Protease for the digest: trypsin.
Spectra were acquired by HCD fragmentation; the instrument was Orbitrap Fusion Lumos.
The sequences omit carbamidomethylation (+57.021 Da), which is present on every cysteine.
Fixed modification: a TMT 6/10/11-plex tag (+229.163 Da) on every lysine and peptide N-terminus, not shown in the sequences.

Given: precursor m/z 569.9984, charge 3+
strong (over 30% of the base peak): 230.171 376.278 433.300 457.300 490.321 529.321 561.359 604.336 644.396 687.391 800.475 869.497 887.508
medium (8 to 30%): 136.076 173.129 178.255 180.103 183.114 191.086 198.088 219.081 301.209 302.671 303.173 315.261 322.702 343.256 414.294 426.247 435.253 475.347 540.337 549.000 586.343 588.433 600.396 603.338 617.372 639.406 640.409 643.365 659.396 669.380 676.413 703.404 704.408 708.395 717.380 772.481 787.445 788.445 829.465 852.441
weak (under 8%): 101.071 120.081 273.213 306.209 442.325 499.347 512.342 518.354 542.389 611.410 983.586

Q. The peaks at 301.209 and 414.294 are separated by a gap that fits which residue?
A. Gap 113.085: leucine or isoleucine (L/I), residue mass 113.084.

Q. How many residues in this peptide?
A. Residue count: 13.

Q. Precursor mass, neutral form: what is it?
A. Neutral mass = 3 × (m/z − 1.00728) = 1706.973 Da.

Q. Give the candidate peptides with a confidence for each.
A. AIDGTLSIM[+15.9949]AGGK
Confidence in the match: 99%
Alternative assignments: none found

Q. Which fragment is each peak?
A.
mz,ion
191.09,int(M[+15.9949]A-CO)
219.08,int(M[+15.9949]A)
230.17,intact tag
273.21,a1
301.21,b1
376.28,y1
414.29,b2
433.30,y2
490.32,y3
529.32,b3
561.36,y4
586.34,b4
644.40,y5-CH4SO
659.40,a5
669.38,b5-H2O
687.39,b5
708.40,y5
772.48,a6
800.48,b6
869.50,b7-H2O
887.51,b7